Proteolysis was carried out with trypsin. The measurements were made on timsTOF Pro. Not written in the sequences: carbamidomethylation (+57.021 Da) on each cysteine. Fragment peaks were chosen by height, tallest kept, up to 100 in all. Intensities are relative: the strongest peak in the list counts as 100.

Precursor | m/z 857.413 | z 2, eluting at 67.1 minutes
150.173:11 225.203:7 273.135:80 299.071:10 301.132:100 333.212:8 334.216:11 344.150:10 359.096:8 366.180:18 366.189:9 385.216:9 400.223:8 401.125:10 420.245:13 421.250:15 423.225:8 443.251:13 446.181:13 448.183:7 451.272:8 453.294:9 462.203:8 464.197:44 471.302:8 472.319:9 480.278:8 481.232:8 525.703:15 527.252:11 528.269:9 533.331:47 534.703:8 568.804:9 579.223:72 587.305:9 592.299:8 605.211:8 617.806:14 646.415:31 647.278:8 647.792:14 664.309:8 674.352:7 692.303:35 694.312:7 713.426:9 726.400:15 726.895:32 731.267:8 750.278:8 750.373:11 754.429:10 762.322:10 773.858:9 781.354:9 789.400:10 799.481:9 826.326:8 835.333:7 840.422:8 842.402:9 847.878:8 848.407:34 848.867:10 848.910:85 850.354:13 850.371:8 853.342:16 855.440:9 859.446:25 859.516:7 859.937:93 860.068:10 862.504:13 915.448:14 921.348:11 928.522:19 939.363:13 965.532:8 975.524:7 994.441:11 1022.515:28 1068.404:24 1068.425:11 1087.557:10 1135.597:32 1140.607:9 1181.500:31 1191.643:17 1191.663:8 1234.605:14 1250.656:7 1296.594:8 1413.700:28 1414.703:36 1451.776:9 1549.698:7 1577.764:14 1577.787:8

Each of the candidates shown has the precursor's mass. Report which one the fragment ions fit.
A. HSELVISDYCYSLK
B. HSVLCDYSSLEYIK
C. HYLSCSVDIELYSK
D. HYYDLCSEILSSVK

Option: D; peptide: HYYDLCSEILSSVK.

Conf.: confident
Fragment ions:
273.135 → a(2)
301.132 → b(2)
333.212 → y(3)
420.245 → y(4)
443.251 → internal SEIL
446.181 → b(3)-H2O
464.197 → b(3)
525.703 → b(8)-H2O^2+
533.331 → y(5)
534.703 → b(8)^2+
579.223 → b(4)
646.415 → y(6)
647.792 → b(10)^2+
664.309 → a(5)
692.303 → b(5)
848.407 → prec-H2O^2+
848.910 → prec-NH3^2+
862.504 → y(8)
921.348 → b(7)-H2O
939.363 → b(7)
1022.515 → y(9)
1068.404 → b(8)
1135.597 → y(10)
1181.500 → b(9)
1413.700 → y(12)
1414.703 → y(12) isotope
1549.698 → b(13)-H2O